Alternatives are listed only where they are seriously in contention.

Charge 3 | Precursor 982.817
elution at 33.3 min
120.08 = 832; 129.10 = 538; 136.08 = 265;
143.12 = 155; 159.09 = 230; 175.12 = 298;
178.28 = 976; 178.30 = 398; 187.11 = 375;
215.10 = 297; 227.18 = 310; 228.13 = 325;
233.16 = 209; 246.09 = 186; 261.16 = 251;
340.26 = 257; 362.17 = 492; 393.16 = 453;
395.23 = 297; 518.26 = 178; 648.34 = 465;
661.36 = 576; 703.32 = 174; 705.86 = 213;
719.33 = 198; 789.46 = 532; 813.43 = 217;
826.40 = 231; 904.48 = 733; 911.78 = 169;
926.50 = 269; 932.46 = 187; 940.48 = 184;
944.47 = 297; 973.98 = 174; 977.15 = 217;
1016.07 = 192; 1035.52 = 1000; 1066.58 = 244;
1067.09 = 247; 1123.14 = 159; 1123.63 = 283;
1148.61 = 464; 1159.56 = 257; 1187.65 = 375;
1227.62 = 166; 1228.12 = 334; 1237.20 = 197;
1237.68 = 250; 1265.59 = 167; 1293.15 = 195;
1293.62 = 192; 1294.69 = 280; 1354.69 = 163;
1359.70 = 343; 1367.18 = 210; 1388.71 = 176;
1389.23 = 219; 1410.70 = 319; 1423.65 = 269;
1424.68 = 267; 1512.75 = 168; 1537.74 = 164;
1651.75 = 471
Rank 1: DVFMGTIRDETSAIDFLMDKSNVVSR - 99%
Formula: C126H204N34O43S2; Theoretical neutral mass: 2945.4263 Da; Share of listed intensity explained: 51%; Bond coverage: 15 of 25; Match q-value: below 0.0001; Organism: Mus musculus; Observed mass: 2945.429 Da; Stretches of unproven order: G5-T11, S12-A13, S21-V23, V24-S25
Peak assignments:
120.08	immonium F
175.12	y1
187.11	a2
215.10	b2
233.16	int FL-CO
261.16	int FL
362.17	b3
395.23	y7(2+)
518.26	y9(2+)
648.34	y11(2+)
661.36	y6
703.32	b13-H2O(2+)
705.86	y12(2+)
789.46	y7
826.40	b15(2+)
904.48	y8
944.47	y25(3+)
977.15	prec-NH3(3+)
1035.52	y9
1148.61	y10
1227.62	y22(2+)
1228.12	y22(2+) isotope
1265.59	b11
1293.15	y23(2+)
1293.62	b23(2+)
1410.70	y12
1423.65	b13
1651.75	b15

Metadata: Taxon: Mus musculus. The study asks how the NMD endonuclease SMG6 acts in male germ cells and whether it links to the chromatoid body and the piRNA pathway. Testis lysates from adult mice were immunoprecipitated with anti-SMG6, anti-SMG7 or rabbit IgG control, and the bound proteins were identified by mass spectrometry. Sample conditions: material: chromatoid body from testis; genotype: Smg6 germ-cell conditional knockout (Ngn3-Cre); extract: DDX4 immunoprecipitation (chromatoid body isolation). Proteins were proteolysed with trypsin. MS instrument: LTQ Orbitrap Elite | fragmentation: HCD.